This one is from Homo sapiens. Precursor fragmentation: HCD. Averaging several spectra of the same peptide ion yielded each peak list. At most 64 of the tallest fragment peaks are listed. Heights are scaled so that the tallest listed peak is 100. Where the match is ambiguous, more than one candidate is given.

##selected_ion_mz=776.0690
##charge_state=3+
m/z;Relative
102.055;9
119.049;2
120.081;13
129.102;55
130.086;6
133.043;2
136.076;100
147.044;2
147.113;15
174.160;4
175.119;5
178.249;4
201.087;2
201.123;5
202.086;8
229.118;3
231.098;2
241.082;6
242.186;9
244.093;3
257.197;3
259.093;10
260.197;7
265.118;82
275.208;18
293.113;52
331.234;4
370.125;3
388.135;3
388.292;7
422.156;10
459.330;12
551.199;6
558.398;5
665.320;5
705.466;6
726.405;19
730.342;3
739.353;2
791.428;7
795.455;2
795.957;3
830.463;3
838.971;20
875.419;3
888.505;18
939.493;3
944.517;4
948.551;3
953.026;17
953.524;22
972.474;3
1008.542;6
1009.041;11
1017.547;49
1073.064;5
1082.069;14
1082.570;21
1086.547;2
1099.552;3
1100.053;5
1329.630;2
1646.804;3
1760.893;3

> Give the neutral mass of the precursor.
In daltons, 2325.185, from (m/z − 1.00728) × 3.

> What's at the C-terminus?
That is lysine (K).

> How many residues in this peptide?
The peptide has 20 residues.

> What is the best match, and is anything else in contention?
YEEEVSLRATAENEFVALKK (99%)

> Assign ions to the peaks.
147.113 [y1] | 275.208 [y2] | 388.292 [y3] | 459.330 [y4] | 558.398 [y5] | 705.466 [y6] | 948.551 [y8] | 795.455 [y14++] | 838.971 [y15++] | 888.505 [y16++] | 953.026 [y17++] | 1017.547 [y18++] | 1082.069 [y19++] | 293.113 [b2] | 422.156 [b3] | 551.199 [b4] | 129.102 [y1-H2O] | 130.086 [y1-NH3] | 257.197 [y2-H2O] | 830.463 [y15-NH3++] | 944.517 [y17-NH3++] | 1008.542 [y18-H2O++] | 1009.041 [y18-NH3++] | 1073.064 [y19-H2O++] | 265.118 [a2] | 201.087 [int. AE] | 201.123 [int. SL] | 229.118 [int. EV] | 231.098 [int. EE-CO] | 241.082 [int. EE-H2O] | 242.186 [int. LK] | 244.093 [int. EN] | 259.093 [int. EE] | 370.125 [int. EEE-H2O] | 388.135 [int. EEE] | 102.055 [E immonium] | 120.081 [F immonium] | 136.076 [Y immonium] | 795.957 [y14++ 13C] | 953.524 [y17++ 13C] | 1082.570 [y19++ 13C]

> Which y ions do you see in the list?
y1, y2, y3, y4, y5, y6, y8, y14, y15, y16, y17, y18 and y19.

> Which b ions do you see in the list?
b2, b3 and b4.

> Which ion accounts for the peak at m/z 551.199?
The peak at m/z 551.199 is the ion b4, which here means the first 4 residues (YEEE), charge 1+.

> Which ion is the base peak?
Peak at m/z 136.076, assigned Y immonium: the immonium ion of tyrosine.